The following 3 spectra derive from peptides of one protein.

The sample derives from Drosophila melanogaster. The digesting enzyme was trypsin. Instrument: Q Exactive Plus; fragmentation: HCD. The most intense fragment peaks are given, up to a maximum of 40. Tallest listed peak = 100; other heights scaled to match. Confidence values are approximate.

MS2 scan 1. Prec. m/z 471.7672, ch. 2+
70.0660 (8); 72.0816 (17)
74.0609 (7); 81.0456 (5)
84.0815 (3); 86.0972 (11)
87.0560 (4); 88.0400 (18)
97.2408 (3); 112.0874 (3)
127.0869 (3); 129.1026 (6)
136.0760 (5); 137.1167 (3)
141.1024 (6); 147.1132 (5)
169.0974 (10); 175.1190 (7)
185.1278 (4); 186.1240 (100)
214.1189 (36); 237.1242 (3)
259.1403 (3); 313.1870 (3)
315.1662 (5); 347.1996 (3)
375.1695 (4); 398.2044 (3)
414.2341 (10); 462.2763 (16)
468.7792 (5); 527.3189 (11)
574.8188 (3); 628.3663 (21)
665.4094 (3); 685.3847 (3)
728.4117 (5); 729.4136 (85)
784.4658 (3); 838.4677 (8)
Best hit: NVTTITQR[Label:13C(6)15N(4)]
Confidence: very high, 99%
Peak assignments:
immonium V	72.0816
immonium T	74.0609
immonium L/I	86.0972
a1	87.0560
y1	185.1278
a2	186.1240
b2	214.1189
y2	313.1870
b3	315.1662
b4-H2O	398.2044
y3	414.2341
y4	527.3189
y5	628.3663
y6	729.4136

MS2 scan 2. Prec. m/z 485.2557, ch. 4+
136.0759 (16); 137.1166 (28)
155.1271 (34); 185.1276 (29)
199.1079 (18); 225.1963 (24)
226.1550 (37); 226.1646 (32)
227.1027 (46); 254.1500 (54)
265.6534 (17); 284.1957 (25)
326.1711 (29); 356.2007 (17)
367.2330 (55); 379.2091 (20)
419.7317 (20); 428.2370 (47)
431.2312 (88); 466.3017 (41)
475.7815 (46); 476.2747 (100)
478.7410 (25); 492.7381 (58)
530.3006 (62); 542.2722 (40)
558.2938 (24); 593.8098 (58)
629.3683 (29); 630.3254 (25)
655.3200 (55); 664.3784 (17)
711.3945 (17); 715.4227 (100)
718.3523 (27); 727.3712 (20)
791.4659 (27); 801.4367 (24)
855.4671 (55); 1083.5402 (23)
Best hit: IQHFASYHVPEVVM[Oxidation]VR[Label:13C(6)15N(4)]
Confidence: very high, 99%
Peak assignments:
immonium Y	136.0759
y1	185.1276
y4++	265.6534
y2	284.1957
VPE internal	326.1711
y3-CH4SO	367.2330
b3	379.2091
y7++	428.2370
y3	431.2312
y4-CH4SO	466.3017
b8++	492.7381
y4	530.3006
b9++	542.2722
y5	629.3683
b11++	655.3200
y7-CH4SO	791.4659
y7	855.4671
b9	1083.5402

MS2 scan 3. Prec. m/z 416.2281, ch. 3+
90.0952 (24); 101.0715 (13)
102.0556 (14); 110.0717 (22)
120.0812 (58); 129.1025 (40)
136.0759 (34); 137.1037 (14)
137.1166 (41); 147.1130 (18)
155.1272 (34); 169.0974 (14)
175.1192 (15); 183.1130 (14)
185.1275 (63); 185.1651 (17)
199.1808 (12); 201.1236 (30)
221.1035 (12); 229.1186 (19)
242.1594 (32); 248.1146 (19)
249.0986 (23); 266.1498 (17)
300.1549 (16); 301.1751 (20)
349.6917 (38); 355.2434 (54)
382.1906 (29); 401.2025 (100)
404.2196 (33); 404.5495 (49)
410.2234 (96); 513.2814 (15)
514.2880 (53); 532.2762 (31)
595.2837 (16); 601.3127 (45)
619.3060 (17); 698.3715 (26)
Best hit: QHK[Label:13C(6)15N(2)]FPSLTDR[Label:13C(6)15N(4)]
Confidence: very high, 99%
Peak assignments:
a1	101.0715
immonium H	110.0717
immonium F	120.0812
SL-H2O internal	183.1130
y1	185.1275
SL internal	201.1236
b2-H2O	248.1146
b2-NH3	249.0986
b4-H2O++	266.1498
y2	300.1549
y6++	349.6917
y3	401.2025
precursor-H2O+++	410.2234
y4	514.2880
b4-NH3	532.2762
y5	601.3127
y6	698.3715

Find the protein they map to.
Dynactin subunit 4 (DCTN4-p62, Q7K130).

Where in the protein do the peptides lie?
QHKFPSLTDR (194-203), NVTTITQR (253-260), IQHFASYHVPEVVMVR (310-325).

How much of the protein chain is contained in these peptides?
They cover 34 of 514 residues (7%).